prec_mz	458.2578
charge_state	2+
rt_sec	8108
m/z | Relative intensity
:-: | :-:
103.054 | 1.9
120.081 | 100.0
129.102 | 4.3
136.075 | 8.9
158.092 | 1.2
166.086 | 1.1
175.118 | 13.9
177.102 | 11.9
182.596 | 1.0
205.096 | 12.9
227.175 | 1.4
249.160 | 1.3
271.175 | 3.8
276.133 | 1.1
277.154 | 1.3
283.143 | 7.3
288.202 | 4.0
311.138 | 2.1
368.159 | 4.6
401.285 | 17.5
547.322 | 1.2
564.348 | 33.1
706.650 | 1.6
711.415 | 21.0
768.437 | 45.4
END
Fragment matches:
175.118 → y1
288.202 → y2
401.285 → y3
564.348 → y4
711.415 → y5
768.437 → y6
205.096 → b2
158.092 → y1-17
271.175 → y2-17
547.322 → y4-17
177.102 → a2
227.175 → internal LL
249.160 → internal YL-28
277.154 → internal YL
283.143 → internal FY-28
311.138 → internal FY
368.159 → internal GFY
120.081 → Imm-F
136.075 → Imm-Y
Top candidate: FGFYLLR (0.99)
Error: -0.4 ppm | Intensity explained: 96% | Backbone bonds with an ion: 6 of 6 | From protein: Guanosine pentaphosphate phosphohydrolase gppa (NAMH_0206, B9L7M2)

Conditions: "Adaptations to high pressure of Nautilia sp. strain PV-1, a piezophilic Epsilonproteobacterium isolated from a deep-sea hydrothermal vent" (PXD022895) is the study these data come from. The biological source of the sample is Nautilia sp. PV-1. Sample conditions: strain: PV-1; material: cells; genome: NZ_CP026530. The protease here was trypsin. Measurements were performed with Q Exactive HF as the instrument.